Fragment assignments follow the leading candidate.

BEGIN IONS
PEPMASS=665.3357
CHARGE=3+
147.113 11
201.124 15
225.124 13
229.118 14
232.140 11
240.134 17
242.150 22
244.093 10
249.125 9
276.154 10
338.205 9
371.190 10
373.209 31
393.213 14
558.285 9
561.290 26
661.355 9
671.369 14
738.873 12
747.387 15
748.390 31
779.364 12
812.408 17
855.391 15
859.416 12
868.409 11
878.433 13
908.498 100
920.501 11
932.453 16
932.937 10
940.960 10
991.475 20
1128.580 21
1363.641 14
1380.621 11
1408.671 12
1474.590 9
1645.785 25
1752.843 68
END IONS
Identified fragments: 147.11 [y1] | 276.15 [y2] | 373.21 [y3] | 558.29 [y5] | 671.37 [y6] | 1363.64 [y12] | 738.87 [y13^2+] | 812.41 [y14^2+] | 1752.84 [y15] | 940.96 [y16^2+] | 242.15 [b2] | 371.19 [b3] | 868.41 [y15-NH3^2+] | 932.45 [y16-NH3^2+] | 225.12 [b2-NH3]
Interpretation: IQEFLANEENILANPEK plus a sodium ion in place of a proton (+21.982 Da), site not determined, good
Species: Sordaria macrospora | Neutral mass: 1992.985 Da

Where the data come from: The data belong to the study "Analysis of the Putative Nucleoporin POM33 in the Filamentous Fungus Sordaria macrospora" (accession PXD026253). The sample material stems from Sordaria macrospora. Experimental condition: material: mycelium; medium: biomalt maize medium (BMM), liquid; time: 3 days growth; extract: anti-TagRFP-T pulldown, in-gel tryptic digest. Proteolysis was carried out with trypsin. Source instrument: Q Exactive HF. The software merged each recognised isotope cluster into one peak at charge 1.